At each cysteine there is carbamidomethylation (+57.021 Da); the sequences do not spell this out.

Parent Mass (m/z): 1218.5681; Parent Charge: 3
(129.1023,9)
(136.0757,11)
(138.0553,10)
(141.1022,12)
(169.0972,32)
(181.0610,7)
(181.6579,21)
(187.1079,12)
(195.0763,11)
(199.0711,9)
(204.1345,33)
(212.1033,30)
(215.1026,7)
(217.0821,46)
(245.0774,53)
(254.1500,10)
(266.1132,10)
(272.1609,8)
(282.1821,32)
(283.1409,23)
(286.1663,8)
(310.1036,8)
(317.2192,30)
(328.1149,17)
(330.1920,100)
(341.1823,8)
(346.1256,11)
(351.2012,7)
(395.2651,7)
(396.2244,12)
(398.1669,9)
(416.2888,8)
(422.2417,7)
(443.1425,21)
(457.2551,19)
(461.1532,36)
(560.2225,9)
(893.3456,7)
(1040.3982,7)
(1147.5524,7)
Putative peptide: DETDVNPAILSALSPNADENHDFFSGSGSSYVIGK
Chance of being right: 0.60
Measured neutral mass: 3652.682 Da
Peak annotations: 129.1023 is y1-H2O, 136.0757 is imm. Y, 187.1079 is y2-NH3, 204.1345 is y2, 217.0821 is a2, 245.0774 is b2, 254.1500 is int(LSA-H2O), 272.1609 is int(LSA), 282.1821 is int(PAI), 283.1409 is int(NPA), 317.2192 is y3, 328.1149 is b3-H2O, 346.1256 is b3, 395.2651 is int(PAIL), 396.2244 is int(NPAI), 398.1669 is int(PNAD), 416.2888 is y4, 443.1425 is b4-H2O, 461.1532 is b4, 560.2225 is b5

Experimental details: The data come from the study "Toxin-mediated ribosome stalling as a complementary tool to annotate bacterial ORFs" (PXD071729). The sample derives from Mycobacterium tuberculosis H37Rv. Enzyme: trypsin. For these measurements the instrument was Orbitrap Eclipse.